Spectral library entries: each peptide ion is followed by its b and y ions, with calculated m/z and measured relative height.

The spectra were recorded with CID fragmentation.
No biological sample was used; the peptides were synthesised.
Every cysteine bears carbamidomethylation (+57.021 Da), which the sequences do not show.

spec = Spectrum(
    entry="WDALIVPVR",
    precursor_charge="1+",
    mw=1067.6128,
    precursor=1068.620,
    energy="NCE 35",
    data=[(302.114, 1, "b2"), (371.240, 3, "y3"), (373.151, 1, "b3"), (470.309, 1, "y4"), (486.235, 2, "b4"), (583.393, 1, "y5"), (599.319, 2, "b5"), (696.477, 1, "y6"), (698.387, 2, "b6"), (767.514, 100, "y7"), (795.440, 1, "b7"), (882.541, 1, "y8"), (894.508, 1, "b8")]
)

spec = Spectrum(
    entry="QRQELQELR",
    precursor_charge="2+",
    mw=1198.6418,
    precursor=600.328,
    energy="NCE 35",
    data=[(175.119, 8, "y1"), (273.156, 1, "y4^2+"), (285.167, 7, "b2"), (288.203, 87, "y2"), (328.180, 1, "b5^2+"), (329.698, 1, "y5^2+"), (392.209, 1, "b6^2+"), (394.219, 1, "y6^2+"), (413.226, 2, "b3"), (417.246, 7, "y3"), (456.730, 5, "b7^2+"), (458.248, 3, "y7^2+"), (513.272, 3, "b8^2+"), (536.299, 8, "y8^2+"), (542.268, 23, "b4"), (545.304, 12, "y4"), (655.352, 8, "b5"), (658.388, 34, "y5"), (783.411, 10, "b6"), (787.431, 11, "y6"), (912.453, 100, "b7"), (915.489, 26, "y7"), (1025.537, 19, "b8"), (1071.591, 1, "y8")]
)

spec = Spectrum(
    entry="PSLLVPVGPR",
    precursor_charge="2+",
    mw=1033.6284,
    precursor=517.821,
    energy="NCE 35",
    data=[(175.119, 1, "y1"), (185.092, 5, "b2"), (263.161, 1, "y5^2+"), (272.172, 1, "y2"), (298.176, 14, "b3"), (312.695, 1, "y6^2+"), (329.193, 3, "y3"), (369.237, 1, "y7^2+"), (411.260, 25, "b4"), (428.262, 1, "y4"), (469.295, 1, "y9^2+"), (510.329, 47, "b5"), (525.314, 100, "y5"), (607.381, 1, "b6"), (624.383, 47, "y6"), (706.450, 2, "b7"), (737.467, 41, "y7"), (763.471, 1, "b8"), (850.551, 18, "y8"), (860.524, 1, "b9"), (937.583, 8, "y9")]
)

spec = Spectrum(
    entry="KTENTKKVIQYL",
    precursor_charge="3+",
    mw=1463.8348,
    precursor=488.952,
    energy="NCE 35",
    data=[(132.102, 1, "y1"), (180.100, 1, "b3^2+"), (230.150, 1, "b2"), (237.121, 1, "b4^2+"), (287.645, 1, "b5^2+"), (295.165, 36, "y2"), (351.693, 1, "b6^2+"), (359.193, 2, "b3"), (382.239, 1, "y6^2+"), (415.740, 3, "b7^2+"), (423.224, 7, "y3"), (465.274, 9, "b8^2+"), (496.811, 1, "y8^2+"), (521.816, 15, "b9^2+"), (536.308, 1, "y4"), (553.832, 4, "y9^2+"), (574.283, 2, "b5"), (585.846, 62, "b10^2+"), (618.353, 7, "y10^2+"), (635.376, 1, "y5"), (667.377, 100, "b11^2+"), (668.877, 58, "y11^2+"), (702.378, 2, "b6"), (763.471, 3, "y6"), (830.473, 1, "b7"), (891.566, 1, "y7"), (929.541, 1, "b8"), (1042.625, 1, "b9"), (1106.657, 1, "y9")]
)

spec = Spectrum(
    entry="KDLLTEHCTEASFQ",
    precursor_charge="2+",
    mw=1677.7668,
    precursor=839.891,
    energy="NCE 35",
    data=[(244.129, 2, "b2"), (294.145, 5, "y2"), (357.213, 1, "b3"), (381.177, 3, "y3"), (419.227, 1, "b7^2+"), (452.214, 3, "y4"), (470.297, 3, "b4"), (490.201, 1, "y8^2+"), (499.242, 1, "b8^2+"), (549.766, 1, "b9^2+"), (571.345, 8, "b5"), (581.257, 4, "y5"), (605.246, 4, "y10^2+"), (614.287, 4, "b10^2+"), (649.806, 11, "b11^2+"), (661.788, 2, "y11^2+"), (682.304, 5, "y6"), (693.322, 31, "b12^2+"), (700.388, 11, "b6"), (718.330, 2, "y12^2+"), (766.856, 100, "b13^2+"), (775.843, 18, "y13^2+"), (842.335, 1, "y7"), (979.394, 9, "y8"), (997.477, 7, "b8"), (1098.525, 5, "b9"), (1108.436, 7, "y9"), (1209.484, 7, "y10"), (1227.567, 11, "b10"), (1298.604, 16, "b11"), (1322.568, 4, "y11"), (1385.637, 11, "b12"), (1435.652, 8, "y12"), (1532.705, 5, "b13"), (1550.679, 4, "y13")]
)

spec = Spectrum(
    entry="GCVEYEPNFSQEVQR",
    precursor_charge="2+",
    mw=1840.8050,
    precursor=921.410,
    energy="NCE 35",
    data=[(303.178, 2, "y2"), (317.128, 1, "b3"), (402.246, 3, "y3"), (446.170, 3, "b4"), (447.227, 1, "y7^2+"), (504.249, 1, "y8^2+"), (531.289, 6, "y4"), (552.775, 2, "y9^2+"), (609.234, 7, "b5"), (617.297, 1, "y10^2+"), (659.347, 4, "y5"), (698.828, 2, "y11^2+"), (738.276, 30, "b6"), (746.379, 15, "y6"), (763.350, 3, "y12^2+"), (812.884, 5, "y13^2+"), (835.329, 1, "b7"), (892.899, 1, "y14^2+"), (893.448, 4, "y7"), (949.372, 1, "b8"), (1007.490, 2, "y8"), (1096.440, 8, "b9"), (1104.543, 100, "y9"), (1183.472, 2, "b10"), (1233.586, 26, "y10"), (1311.531, 3, "b11"), (1396.649, 11, "y11"), (1440.574, 2, "b12"), (1525.692, 4, "y12"), (1539.642, 3, "b13"), (1624.760, 1, "y13"), (1667.701, 3, "b14")]
)

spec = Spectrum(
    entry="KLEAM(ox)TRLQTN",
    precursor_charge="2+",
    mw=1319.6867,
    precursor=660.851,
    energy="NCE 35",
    data=[(234.108, 6, "y2"), (242.186, 13, "b2"), (316.180, 1, "y5^2+"), (362.167, 3, "y3"), (371.229, 18, "b3"), (423.729, 5, "b7^2+"), (440.221, 5, "y7^2+"), (442.266, 10, "b4"), (475.251, 6, "y4"), (480.271, 5, "b8^2+"), (540.261, 5, "y9^2+"), (544.300, 64, "b9^2+"), (589.301, 15, "b5"), (594.824, 100, "b10^2+"), (596.803, 15, "y10^2+"), (631.352, 27, "y5"), (690.349, 5, "b6"), (732.400, 22, "y6"), (846.450, 20, "b7"), (879.435, 24, "y7"), (950.472, 53, "y8"), (959.534, 22, "b8"), (1079.515, 68, "y9"), (1087.593, 11, "b9"), (1192.599, 52, "y10")]
)

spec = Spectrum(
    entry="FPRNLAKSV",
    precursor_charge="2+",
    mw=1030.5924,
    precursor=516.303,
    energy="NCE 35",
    data=[(205.118, 10, "y2"), (245.128, 1, "b2"), (258.140, 2, "b4^2+"), (259.171, 1, "y5^2+"), (316.192, 2, "y6^2+"), (333.213, 7, "y3"), (350.200, 3, "b6^2+"), (401.230, 2, "b3"), (404.250, 4, "y4"), (414.248, 43, "b7^2+"), (442.769, 8, "y8^2+"), (457.764, 100, "b8^2+"), (517.334, 1, "y5"), (628.357, 4, "b5"), (631.377, 1, "y6"), (699.394, 49, "b6"), (787.478, 4, "y7"), (827.489, 22, "b7"), (914.521, 1, "b8")]
)